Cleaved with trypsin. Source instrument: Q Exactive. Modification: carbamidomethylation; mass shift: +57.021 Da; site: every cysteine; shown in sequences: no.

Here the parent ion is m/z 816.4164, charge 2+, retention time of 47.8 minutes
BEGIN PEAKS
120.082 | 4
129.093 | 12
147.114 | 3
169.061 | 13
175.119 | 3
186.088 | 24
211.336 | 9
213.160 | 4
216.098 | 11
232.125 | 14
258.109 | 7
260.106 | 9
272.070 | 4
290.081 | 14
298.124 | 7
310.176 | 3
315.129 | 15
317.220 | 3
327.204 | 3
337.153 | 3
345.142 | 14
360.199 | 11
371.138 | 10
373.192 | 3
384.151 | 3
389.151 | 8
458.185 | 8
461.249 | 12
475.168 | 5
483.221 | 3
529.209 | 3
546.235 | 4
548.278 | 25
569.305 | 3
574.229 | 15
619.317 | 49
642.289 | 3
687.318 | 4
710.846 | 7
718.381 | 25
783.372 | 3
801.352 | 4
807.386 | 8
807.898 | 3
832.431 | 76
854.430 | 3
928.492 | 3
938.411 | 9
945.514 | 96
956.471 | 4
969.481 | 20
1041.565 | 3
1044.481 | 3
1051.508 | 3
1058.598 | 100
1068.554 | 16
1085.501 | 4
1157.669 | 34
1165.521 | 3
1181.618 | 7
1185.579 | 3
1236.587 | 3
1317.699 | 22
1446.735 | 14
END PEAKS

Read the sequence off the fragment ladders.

The precursor is at m/z 816.4164, its charge is 2+, and its neutral mass is 1630.818 Da.

Reading the y ions from the C-terminus, with water plus a proton (19.018) as the start:
y1 175.119: +156.101 = R
y 360.199: +185.080 = possibly A + N, or G + Q (order not shown)
y 461.249: +101.050 = T
y 548.278: +87.029 = S
y 619.317: +71.039 = A
y 718.381: +99.064 = V
y 832.431: +114.050 = N
y 945.514: +113.083 = L/I
y 1058.598: +113.084 = L/I
y 1157.669: +99.071 = V
y 1317.699: +160.030 = C(+57.02)
y 1446.735: +129.036 = E
From the end of the y ladder to the whole peptide (MH+): 185.09 = possibly A + N, or G + Q (order not shown)

b series | from N-terminus | start H+ (1.007):
b2 186.088: +185.081 = possibly A + N, or G + Q (order not shown)
b3 315.129: +129.041 = E
b4 475.168: +160.039 = C(+57.02)
b5 574.229: +99.061 = V
b6 687.318: +113.089 = L/I

What the steps support is (185.081 Da)ECVLLNVAST(185.080 Da)R; they leave the rest open. L is written for L/I.

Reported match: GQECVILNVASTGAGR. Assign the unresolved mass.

185.081 = GQ (calculated 185.080)
185.080 = GAG (calculated 185.080)
Peptide mass: 1630.810 Da (calculated).

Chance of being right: 99%
Ions assigned:
| m/z | ion |
|---|---|
| 175.119 | y1 |
| 360.199 | y4 |
| 461.249 | y5 |
| 548.278 | y6 |
| 619.317 | y7 |
| 718.381 | y8 |
| 832.431 | y9 |
| 945.514 | y10 |
| 1058.598 | y11 |
| 1157.669 | y12 |
| 1317.699 | y13 |
| 1446.735 | y14 |
| 186.088 | b2 |
| 315.129 | b3 |
| 475.168 | b4 |
| 574.229 | b5 |
| 687.318 | b6 |
| 928.492 | y10-17 |
| 1041.565 | y11-17 |
| 169.061 | b2-17 |
| 783.372 | b7-17 |
| 546.235 | a5 |
| 807.898 | precursor-17(2+) |
| 213.160 | internal VI |
| 258.109 | internal QE |
| 260.106 | internal CV |
| 272.070 | internal EC-18 |
| 290.081 | internal EC |
| 327.204 | internal LNV |
| 371.138 | internal ECV-18 |
| 373.192 | internal CVI |
| 389.151 | internal ECV |